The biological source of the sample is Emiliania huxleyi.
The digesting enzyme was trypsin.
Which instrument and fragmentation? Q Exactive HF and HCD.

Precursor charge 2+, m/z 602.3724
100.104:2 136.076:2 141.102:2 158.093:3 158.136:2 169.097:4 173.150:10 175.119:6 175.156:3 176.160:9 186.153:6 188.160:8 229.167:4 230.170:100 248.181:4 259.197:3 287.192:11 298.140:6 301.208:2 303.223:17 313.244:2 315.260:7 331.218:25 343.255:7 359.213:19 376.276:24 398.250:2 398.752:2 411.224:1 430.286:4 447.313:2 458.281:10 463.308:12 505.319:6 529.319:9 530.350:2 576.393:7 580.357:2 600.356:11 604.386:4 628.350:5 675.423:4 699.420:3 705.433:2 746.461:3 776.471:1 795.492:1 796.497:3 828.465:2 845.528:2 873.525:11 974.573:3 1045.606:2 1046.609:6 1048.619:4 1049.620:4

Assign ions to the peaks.
intact tag = 230.170; a1 = 331.218; b1 = 359.213; y1 = 376.276; a2 = 430.286; b2 = 458.281; y2 = 505.319; b3 = 529.319; b4 = 600.356; y3 = 604.386; y4 = 675.423; b5 = 699.420; y5 = 746.461; b6 = 828.465; y6 = 845.528

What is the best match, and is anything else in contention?
[TMT6plex]-EVAAVEK[TMT6plex]
Probability: 0.98